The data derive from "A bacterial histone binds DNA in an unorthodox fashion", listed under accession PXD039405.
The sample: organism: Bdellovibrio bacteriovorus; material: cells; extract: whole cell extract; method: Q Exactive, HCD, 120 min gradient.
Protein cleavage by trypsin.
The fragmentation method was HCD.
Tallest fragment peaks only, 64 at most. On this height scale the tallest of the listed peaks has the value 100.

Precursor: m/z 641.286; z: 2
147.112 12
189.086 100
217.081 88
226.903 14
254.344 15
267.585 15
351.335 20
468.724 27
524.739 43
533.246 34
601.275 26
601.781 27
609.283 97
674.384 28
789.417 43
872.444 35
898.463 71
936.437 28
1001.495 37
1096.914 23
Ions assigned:
147.112  y1
674.384  y5
789.417  y6
936.437  y7
468.724  y7(2+)
533.246  y8(2+)
217.081  b2
872.444  y7-CH4SO
524.739  y8-NH3(2+)
189.086  a2
609.283  prec-CH4SO(2+)
Top hit: SEEM[Oxidation]DELREK (prob. 0.99)
Modified residues: oxidation on M4
Molecular formula: C50H84N14O23S
Calculated monoisotopic mass: 1280.5554 Da
Share of listed intensity explained: 68%
Backbone bonds with an ion: 5 of 9
Source protein: Lon protease 2 (lon2, Q6MGP8)
Residues: 253-262
Precursor neutral mass: 1280.557 Da
Stretches of unproven order: S1-E2, E6-E9